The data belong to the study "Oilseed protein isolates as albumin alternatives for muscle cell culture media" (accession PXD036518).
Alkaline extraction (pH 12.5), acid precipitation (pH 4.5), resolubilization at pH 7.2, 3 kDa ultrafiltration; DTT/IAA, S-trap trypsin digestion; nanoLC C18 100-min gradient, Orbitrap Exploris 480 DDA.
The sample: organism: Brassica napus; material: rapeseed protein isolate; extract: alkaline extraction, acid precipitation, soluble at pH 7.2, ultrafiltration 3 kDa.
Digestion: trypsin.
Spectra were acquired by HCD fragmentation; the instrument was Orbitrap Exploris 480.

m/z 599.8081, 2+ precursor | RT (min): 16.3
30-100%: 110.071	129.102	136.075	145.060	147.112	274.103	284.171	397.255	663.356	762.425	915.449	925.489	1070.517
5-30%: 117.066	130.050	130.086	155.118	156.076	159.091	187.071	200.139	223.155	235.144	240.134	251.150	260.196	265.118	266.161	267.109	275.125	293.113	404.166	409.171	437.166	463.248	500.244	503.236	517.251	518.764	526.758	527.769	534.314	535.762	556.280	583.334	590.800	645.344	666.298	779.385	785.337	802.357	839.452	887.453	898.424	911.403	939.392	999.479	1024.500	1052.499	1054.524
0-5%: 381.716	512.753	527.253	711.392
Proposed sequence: KAC(cam)QQWLHK
How sure: confident
Calculated monoisotopic mass: 1197.6077 Da
Mass error: -5.0 ppm
Cleavages seen: 8 of 8
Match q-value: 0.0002
Neutral mass: 1197.602 Da
Annotation: 110.071: Imm-H, 129.102: y(1)-H2O+, 130.086: y(1)-NH3+, 147.112: y(1)+, 159.091: Imm-W, 200.139: b(2)+, 266.161: y(2)-H2O+, 284.171: y(2)+, 397.255: y(3)+, 500.244: y(7)++, 526.758: b(8)++, 527.253: y(8)-NH3++, 535.762: y(8)++, 583.334: y(4)+, 590.800: precursor-H2O++, 711.392: y(5)+, 785.337: b(6)-NH3+, 802.357: b(6)+, 839.452: y(6)+, 887.453: a(7)+, 898.424: b(7)-NH3+, 915.449: b(7)+, 999.479: y(7)+, 1052.499: b(8)+, 1070.517: y(8)+